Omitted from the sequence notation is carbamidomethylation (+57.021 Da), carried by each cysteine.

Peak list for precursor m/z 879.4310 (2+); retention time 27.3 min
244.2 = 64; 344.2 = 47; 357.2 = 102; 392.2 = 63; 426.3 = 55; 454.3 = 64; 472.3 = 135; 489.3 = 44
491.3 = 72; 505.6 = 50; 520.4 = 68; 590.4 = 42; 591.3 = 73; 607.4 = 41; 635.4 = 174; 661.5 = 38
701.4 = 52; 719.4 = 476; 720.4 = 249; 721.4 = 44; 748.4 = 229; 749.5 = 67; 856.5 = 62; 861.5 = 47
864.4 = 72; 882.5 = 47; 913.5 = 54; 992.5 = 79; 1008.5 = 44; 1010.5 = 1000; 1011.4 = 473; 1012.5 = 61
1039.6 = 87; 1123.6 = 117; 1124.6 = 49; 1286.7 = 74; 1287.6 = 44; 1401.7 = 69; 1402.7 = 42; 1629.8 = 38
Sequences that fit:
- KDIDYIPGHPMAGSEK | high
Chemical formula: C77H120N20O25S
Monoisotopic mass: 1756.8454 Da
Precursor mass error: +1.2 ppm
Bonds covered: 10 of 15
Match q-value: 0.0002
Measured neutral mass: 1756.847 Da
Order not fixed by the main ion series: P10-M11, A12-K16
Ion assignments: 1010.5: y10 | 719.4: y7 | 1011.4: y10 isotope | 748.4: b6 | 635.4: b5 | 472.3: b4 | 1123.6: y11 | 357.2: b3 | 1039.6: b9 | 992.5: y10-H2O | 1286.7: y12 | 491.3: y5 | 1401.7: y13 | 520.4: b9 2+ | 749.5: b6 isotope | 244.2: b2 | 454.3: b4-H2O | 856.5: y8 | 913.5: y9 | 1124.6: y11 isotope | 1287.6: y12 isotope | 1402.7: y13 isotope | 607.4: a5 | 1629.8: y15

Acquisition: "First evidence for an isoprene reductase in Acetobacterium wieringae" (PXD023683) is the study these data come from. An anaerobic enrichment culture dominated by Acetobacterium wieringae (with a minor Comamonas sp.) was grown on H2/bicarbonate with or without isoprene to find proteins involved in isoprene reduction to methylbutene. Label-free comparative metaproteomics of replicate cultures from both conditions was combined with metagenome-assembled genomes. Conditions of this sample: organism: enrichment culture (Acetobacterium wieringae and Comamonas sp.); material: cells; medium: H2/bicarbonate minimal medium; treatment: isoprene; time: 10 days. The sample was digested using trypsin. Fragmentation by HCD; spectra measured on Orbitrap Fusion Lumos. Fragment m/z values are accurate only to about 0.5.